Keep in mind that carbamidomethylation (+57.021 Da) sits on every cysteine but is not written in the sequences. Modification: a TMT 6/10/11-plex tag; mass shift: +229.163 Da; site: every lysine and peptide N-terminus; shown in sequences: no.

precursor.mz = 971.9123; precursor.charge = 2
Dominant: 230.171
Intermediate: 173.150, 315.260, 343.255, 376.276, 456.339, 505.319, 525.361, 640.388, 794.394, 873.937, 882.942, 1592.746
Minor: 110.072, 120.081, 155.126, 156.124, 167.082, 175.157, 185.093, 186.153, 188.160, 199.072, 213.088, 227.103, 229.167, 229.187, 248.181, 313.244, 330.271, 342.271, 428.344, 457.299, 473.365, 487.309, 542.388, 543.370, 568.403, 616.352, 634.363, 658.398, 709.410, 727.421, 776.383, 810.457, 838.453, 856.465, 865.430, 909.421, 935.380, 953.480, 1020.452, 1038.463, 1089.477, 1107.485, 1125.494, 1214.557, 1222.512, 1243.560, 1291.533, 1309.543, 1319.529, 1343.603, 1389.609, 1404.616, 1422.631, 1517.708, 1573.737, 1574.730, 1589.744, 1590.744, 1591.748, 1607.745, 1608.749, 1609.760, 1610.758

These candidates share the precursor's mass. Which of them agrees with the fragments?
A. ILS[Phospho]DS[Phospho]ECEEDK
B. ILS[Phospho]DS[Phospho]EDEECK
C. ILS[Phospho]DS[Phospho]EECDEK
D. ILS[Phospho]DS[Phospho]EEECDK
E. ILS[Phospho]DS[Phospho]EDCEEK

E fits best.

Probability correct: 0.99
Peak assignments: 376.276 -> y1; 505.319 -> y2; 634.363 -> y3; 794.394 -> y4; 909.421 -> y5; 1038.463 -> y6; 343.255 -> b1; 456.339 -> b2; 487.309 -> y2-H2O; 616.352 -> y3-H2O; 776.383 -> y4-H2O; 1020.452 -> y6-H2O; 1107.485 -> y7-H3PO4; 1222.512 -> y8-H3PO4; 525.361 -> b3-H3PO4; 640.388 -> b4-H3PO4; 315.260 -> a1; 428.344 -> a2; 230.171 -> cleaved tag